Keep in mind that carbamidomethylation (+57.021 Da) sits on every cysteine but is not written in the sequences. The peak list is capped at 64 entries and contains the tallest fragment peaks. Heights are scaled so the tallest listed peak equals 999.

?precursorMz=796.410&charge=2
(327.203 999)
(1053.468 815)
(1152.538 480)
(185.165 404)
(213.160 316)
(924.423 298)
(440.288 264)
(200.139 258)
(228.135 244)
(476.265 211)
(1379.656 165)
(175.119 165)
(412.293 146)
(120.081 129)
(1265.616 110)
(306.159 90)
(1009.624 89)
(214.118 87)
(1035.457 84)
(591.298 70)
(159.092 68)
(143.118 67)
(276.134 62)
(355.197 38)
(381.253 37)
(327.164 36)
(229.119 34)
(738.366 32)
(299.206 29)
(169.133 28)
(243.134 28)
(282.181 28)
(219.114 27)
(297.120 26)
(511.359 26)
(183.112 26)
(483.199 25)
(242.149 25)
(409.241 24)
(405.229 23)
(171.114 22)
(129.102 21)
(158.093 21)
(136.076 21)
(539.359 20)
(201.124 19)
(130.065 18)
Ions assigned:
175.119  y1 +R
306.159  y2 +M
405.229  y3 +V
476.265  y4 +A
591.298  y5 +D
738.366  y6 +F
924.423  y8 +EG
1053.468  y9 +E
1152.538  y10 +V
1265.616  y11 +L
1379.656  y12 +N
213.160  b2 +LV
327.203  b3 +N
440.288  b4 +L
539.359  b5 +V
158.093  y1-17
1035.457  y9-18
185.165  a2
299.206  a3
412.293  a4
511.359  a5
143.118  internal-AV-28
171.114  internal-AV
200.139  internal-NL-28
201.124  internal-VE-28
214.118  internal-VN
228.135  internal-NL
229.119  internal-VE
120.081  imm(F)
Best hit: LVNLVEEGFDAVMR, probability 0.99
PTMs: none; Molecular formula: C70H114N18O22S; Monoisotopic mass: 1590.8076 Da; Matched intensity: 90%; Protein: Transcriptional regulator, LysR family (Pden_0231, A1AYK1); Location: 129-142; Observed mass: 1590.805 Da; Residues the ladder does not order: L1-V2, E7-G8

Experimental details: Source species: Paracoccus denitrificans PD1222. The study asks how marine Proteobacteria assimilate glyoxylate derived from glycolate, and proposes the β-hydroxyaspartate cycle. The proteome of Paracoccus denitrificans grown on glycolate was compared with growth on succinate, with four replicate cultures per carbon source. Experimental condition: strain: PD1222; material: cells; time: mid-exponential phase; extract: SDS lysate, tryptic peptides (SP3). Cleaved with trypsin. The experiment used Q Exactive as its mass spectrometer.